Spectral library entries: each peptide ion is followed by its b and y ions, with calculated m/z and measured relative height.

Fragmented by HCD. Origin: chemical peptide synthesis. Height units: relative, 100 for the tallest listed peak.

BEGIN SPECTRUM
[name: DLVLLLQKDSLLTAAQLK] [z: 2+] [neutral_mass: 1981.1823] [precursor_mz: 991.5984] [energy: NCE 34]
mz,I %,ion
328.187,100,b(3)
441.271,56,b(4)
229.118,44,b(2)
554.355,29,b(5)
1187.699,21,y(11)
1428.842,20,y(13)
1059.604,19,y(10)
631.377,17,y(6)
1315.758,17,y(12)
260.197,14,y(2)
459.293,12,y(4)
530.330,12,y(5)
744.461,12,y(7)
944.578,11,y(9)
1541.926,10,y(14)
147.113,9,y(1)
388.255,9,y(3)
667.439,9,b(6)
771.467,5,y(14)^2
828.009,5,y(15)^2
1038.619,5,b(9)
1125.651,5,b(10)
1238.735,5,b(11)
1655.010,5,y(15)
676.413,4,b(12)^2
END SPECTRUM

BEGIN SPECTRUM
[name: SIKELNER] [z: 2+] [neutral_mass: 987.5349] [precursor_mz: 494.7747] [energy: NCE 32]
mz,I %,ion
788.426,100,y(6)
660.331,94,y(5)
394.717,71,y(6)^2
531.289,43,y(4)
175.119,11,y(1)
201.123,10,b(2)
418.204,10,y(3)
458.261,7,b(4)
451.259,5,y(7)^2
329.218,2,b(3)
END SPECTRUM

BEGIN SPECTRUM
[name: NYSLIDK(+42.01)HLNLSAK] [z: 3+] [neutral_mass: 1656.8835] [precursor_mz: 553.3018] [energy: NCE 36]
mz,I %,ion
590.838,100,y(10)^2
476.782,96,y(8)^2
147.113,87,y(1)
782.452,80,y(7)
645.393,73,y(6)
690.896,70,y(12)^2
534.296,68,y(9)^2
1067.584,65,y(9)
532.309,52,y(5)
305.182,50,y(3)
218.150,49,y(2)
278.114,39,b(2)
952.557,19,y(8)
1180.668,19,y(10)
647.380,18,y(11)^2
391.730,15,y(7)^2
418.266,13,y(4)
END SPECTRUM

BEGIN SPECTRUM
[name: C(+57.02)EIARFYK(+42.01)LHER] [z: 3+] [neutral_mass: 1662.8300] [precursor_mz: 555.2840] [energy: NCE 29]
mz,I %,ion
687.886,100,y(10)^2
631.344,51,y(9)^2
752.407,32,y(11)^2
290.081,22,b(2)
554.305,18,y(4)
441.220,13,y(3)
595.825,9,y(8)^2
940.435,9,b(7)
175.119,8,y(1)
724.410,7,y(5)
304.162,5,y(2)
221.114,4,y(3)^2
1110.540,3,b(8)
362.709,2,y(5)^2
403.165,2,b(3)
517.775,2,y(7)^2
777.371,2,b(6)
277.656,1,y(4)^2
444.240,1,y(6)^2
612.316,1,b(9)^2
630.303,1,b(5)
887.473,1,y(6)
1034.542,1,y(7)
1223.624,1,b(9)
END SPECTRUM

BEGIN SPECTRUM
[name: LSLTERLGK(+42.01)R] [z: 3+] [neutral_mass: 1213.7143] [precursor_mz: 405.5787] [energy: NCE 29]
mz,I %,ion
551.322,100,y(9)^2
507.806,47,y(8)^2
451.264,17,y(7)^2
201.123,6,b(2)
336.219,4,y(5)^2
175.119,3,y(1)
400.741,3,y(6)^2
402.246,2,y(3)
515.330,2,y(4)
END SPECTRUM